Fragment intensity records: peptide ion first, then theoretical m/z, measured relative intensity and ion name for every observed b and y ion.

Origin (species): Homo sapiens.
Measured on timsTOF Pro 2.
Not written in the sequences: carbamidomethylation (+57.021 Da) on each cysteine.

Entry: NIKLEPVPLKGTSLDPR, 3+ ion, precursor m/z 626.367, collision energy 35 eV
228.134	36	b2
272.172	100	y2
356.229	13	b3
373.196	28	y7 2+
469.313	37	b4
542.311	23	y10 2+
587.315	35	y5
598.356	44	b5
640.372	49	y12 2+
688.362	22	y6
745.384	25	y7
794.477	23	b7
825.483	35	y15 2+
873.479	8	y8
1083.616	4	y10
1189.730	4	b11

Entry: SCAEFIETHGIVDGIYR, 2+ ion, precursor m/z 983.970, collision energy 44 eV
448.150	100	b4
508.288	37	y4
595.218	16	b5
623.315	15	y5
708.302	22	b6
722.383	32	y6
892.489	6	y8
1029.548	26	y9
1130.595	25	y10
1259.638	6	y11
1372.722	18	y12
1459.652	22	b13
1648.833	13	y14

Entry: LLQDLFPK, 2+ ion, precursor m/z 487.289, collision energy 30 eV
244.166	51	y2
355.234	18	b3
391.234	100	y3
470.261	26	b4
504.318	11	y4
619.345	26	y5
730.413	65	b6
747.404	26	y6
860.488	11	y7

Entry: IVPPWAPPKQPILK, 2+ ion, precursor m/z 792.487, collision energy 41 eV
260.197	49	y2
310.213	17	b3
407.265	25	b4
470.334	79	y4
593.345	36	b5
598.392	16	y5
664.382	54	b6
726.487	9	y6
823.540	54	y7
920.593	100	y8
986.582	8	b9
991.630	69	y9
1114.641	9	b10
1177.709	29	y10
1274.762	55	y11
1324.778	31	b12
1371.815	39	y12

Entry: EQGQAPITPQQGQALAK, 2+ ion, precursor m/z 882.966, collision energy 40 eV
315.130	28	b3
402.271	83	y4
443.188	54	b4
514.226	100	b5
530.330	64	y5
587.351	11	y6
611.278	25	b6
715.410	21	y7
724.362	11	b7
825.410	11	b8
940.521	57	y9
1041.569	26	y10
1050.521	10	b10
1154.653	24	y11
1235.601	11	b12
1251.706	96	y12
1322.743	72	y13
1363.660	37	b13
1507.823	10	y15
1547.781	28	b15

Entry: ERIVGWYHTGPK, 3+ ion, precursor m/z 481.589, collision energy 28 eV
244.166	5	y2
270.150	26	y5 2+
286.151	23	b2
301.187	17	y3
351.682	50	y6 2+
371.206	22	b6 2+
399.235	30	b3
402.235	100	y4
444.722	46	y7 2+
473.233	40	y8 2+
498.303	28	b4
521.267	81	b8 2+
539.294	31	y5
555.325	69	b5
571.791	38	b9 2+
600.301	42	b10 2+
648.828	22	b11 2+
702.357	80	y6
741.404	53	b6
888.436	5	y7
904.468	38	b7
945.458	6	y8
1044.526	19	y9

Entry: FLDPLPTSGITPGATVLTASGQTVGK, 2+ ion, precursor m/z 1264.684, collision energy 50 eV
376.187	100	b3
586.324	15	b5
676.362	20	y7
747.400	10	y8
784.424	10	b7
1041.562	11	b10
1142.609	24	b11
1386.759	20	y15
1487.806	25	y16

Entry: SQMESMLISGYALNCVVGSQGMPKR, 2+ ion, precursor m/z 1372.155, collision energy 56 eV
400.267	40	y3
531.307	17	y4
694.253	40	b6
807.338	95	b7
860.441	100	y8
920.422	17	b8
1218.608	85	y11
1298.576	55	b12
1332.651	42	y12
1445.735	45	y13
1516.772	17	y14

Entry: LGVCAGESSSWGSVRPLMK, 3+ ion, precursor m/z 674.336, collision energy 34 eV
644.391	43	y5
687.313	61	b7
743.460	46	y6
887.513	100	y8
1073.592	75	y9

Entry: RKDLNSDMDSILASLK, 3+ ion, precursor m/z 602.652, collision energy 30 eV
347.229	21	y3
400.230	47	b3
415.212	31	b7 2+
418.266	62	y4
480.732	19	b8 2+
513.314	48	b4
531.350	82	y5
538.245	82	b9 2+
581.761	100	b10 2+
627.357	43	b5
638.304	23	b11 2+
644.434	48	y6
694.846	19	b12 2+
731.466	81	y7
829.416	36	b7
830.422	11	b15 2+
846.493	42	y8
960.457	37	b8
977.534	46	y9
1092.561	32	y10
1162.516	26	b10
1275.600	24	b11

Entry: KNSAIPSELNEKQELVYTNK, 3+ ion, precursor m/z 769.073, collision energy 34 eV
362.203	11	y3
514.298	70	b5
525.267	30	y4
561.811	100	y9 2+
624.335	24	y5
626.333	11	y10 2+
720.378	11	b13 2+
739.896	24	y12 2+
827.426	35	b8
841.441	27	b15 2+
890.976	61	b16 2+
896.460	29	y15 2+
940.510	71	b9
953.002	22	y16 2+
988.520	27	y17 2+
994.520	72	y8
1023.031	13	b18 2+
1032.036	13	y18 2+
1080.053	29	b19 2+
1089.058	30	y19 2+
1251.658	13	y10

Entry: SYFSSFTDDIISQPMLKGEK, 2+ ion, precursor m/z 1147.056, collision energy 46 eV
333.177	49	y3
574.356	90	y5
802.449	16	y7
1017.540	48	y9
1130.624	100	y10
1358.735	93	y12
1473.762	35	y13